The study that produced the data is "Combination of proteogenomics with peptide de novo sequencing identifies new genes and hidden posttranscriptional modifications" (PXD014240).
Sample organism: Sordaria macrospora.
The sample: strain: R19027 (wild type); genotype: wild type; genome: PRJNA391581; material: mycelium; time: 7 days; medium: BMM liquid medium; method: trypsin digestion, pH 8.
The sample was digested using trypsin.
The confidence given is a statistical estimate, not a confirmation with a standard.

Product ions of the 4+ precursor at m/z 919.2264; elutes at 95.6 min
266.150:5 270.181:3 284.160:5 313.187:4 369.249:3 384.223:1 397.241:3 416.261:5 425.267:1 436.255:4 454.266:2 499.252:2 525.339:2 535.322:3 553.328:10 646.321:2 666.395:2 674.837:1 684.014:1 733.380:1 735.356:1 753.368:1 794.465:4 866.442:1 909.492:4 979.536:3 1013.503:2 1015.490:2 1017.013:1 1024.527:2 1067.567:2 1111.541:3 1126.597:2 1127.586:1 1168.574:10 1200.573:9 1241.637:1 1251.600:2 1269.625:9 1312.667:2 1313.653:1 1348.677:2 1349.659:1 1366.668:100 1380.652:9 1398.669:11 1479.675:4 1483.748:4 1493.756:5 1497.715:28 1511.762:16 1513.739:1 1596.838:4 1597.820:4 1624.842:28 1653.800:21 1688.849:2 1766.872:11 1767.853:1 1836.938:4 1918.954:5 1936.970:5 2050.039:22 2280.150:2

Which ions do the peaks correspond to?
y4 at 416.261 | y5 at 553.328 | y6 at 666.395 | y7 at 794.465 | y8 at 909.492 | y9 at 1024.527 | y10 at 1111.541 | y11 at 1168.574 | y12 at 1269.625 | y13 at 1366.668 | y14 at 1497.715 | y16 at 1653.800 | y17 at 1766.872 | y20 at 2050.039 | y20+++ at 684.014 | b3 at 313.187 | b4 at 384.223 | b5 at 499.252 | b6 at 646.321 | b10 at 1200.573 | b12 at 1398.669 | b13 at 1511.762 | b14 at 1624.842 | y12-H2O at 1251.600 | y13-H2O at 1348.677 | y13-NH3 at 1349.659 | y13-H2O++ at 674.837 | y14-H2O at 1479.675 | y20-NH3++ at 1017.013 | b12-H2O at 1380.652 | b13-H2O at 1493.756 | PSV-H2O internal at 266.150 | VLG internal at 270.181 | PSV internal at 284.160 | VLGV internal at 369.249 | LPSV internal at 397.241 | PSVLG internal at 454.266 | PDRWPT internal at 753.368

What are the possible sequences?
IAQADFPDRWPTLLPSVLGVMPTGSDDQLHGALR, probability 99%

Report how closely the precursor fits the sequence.
+1.2 ppm, based on a calculated m/z of 919.2253.

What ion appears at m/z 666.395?
You are looking at y6 at m/z 666.395, which corresponds to the last 6 residues (LHGALR), charge 1+.

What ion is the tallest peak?
mz=1366.668; ion=y13; description=the last 13 residues (PTGSDDQLHGALR), charge 1+

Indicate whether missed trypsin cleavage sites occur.
The peptide has 1, after R9.